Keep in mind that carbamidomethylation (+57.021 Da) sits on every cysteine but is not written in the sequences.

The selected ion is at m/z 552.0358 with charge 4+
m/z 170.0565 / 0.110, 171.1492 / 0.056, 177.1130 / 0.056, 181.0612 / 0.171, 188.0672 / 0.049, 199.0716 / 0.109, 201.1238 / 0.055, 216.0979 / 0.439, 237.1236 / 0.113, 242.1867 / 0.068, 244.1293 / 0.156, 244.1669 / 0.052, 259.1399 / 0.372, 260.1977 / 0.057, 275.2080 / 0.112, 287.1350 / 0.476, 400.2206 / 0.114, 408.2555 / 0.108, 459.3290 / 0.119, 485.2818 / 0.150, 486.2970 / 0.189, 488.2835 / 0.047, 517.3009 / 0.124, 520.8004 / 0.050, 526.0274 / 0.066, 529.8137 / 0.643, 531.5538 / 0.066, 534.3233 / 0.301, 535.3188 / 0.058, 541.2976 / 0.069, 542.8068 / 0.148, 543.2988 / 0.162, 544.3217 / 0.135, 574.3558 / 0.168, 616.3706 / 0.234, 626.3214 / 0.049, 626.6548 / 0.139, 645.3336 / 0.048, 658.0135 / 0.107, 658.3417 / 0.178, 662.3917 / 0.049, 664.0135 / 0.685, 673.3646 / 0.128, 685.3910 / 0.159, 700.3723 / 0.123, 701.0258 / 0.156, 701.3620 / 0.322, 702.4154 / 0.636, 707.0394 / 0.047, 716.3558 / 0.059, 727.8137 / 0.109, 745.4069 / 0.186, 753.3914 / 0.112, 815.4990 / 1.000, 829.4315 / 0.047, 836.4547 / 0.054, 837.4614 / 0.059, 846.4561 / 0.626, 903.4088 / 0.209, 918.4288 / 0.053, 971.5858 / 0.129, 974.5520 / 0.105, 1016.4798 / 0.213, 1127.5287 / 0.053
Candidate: SQIRSQCEELKTEVEQLK (prob. 0.99)
Elemental formula: C91H157N27O34S
Calculated monoisotopic mass: 2204.1107 Da
Error: +1.5 ppm
Protein: MORC family CW-type zinc finger protein 3 (MORC3, Q14149)
Species: Homo sapiens
Measured neutral mass: 2204.114 Da
Interpreted peaks:
ion	m/z
b2-NH3	199.07
b2	216.10
y2-H2O	242.19
y2	260.20
b4	485.28
y4	517.30
y9-H2O²⁺	535.32
y9²⁺	544.32
y5	616.37
y15³⁺	626.32
y16³⁺	664.01
y11²⁺	673.36
b6	700.37
y6	745.41
y12²⁺	753.39
y7-NH3	829.43
y7	846.46
y8	974.55

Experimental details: This one is from Homo sapiens. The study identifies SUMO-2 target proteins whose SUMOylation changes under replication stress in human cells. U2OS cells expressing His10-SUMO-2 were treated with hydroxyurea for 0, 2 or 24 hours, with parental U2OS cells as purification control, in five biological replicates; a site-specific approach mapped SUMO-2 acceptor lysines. Recorded for this sample: strain: U2OS; treatment: hydroxyurea; time: 2 h; extract: His10-SUMO-2 conjugate purification (denaturing). The protein sample was treated with trypsin for digestion. Method used for fragmentation: HCD.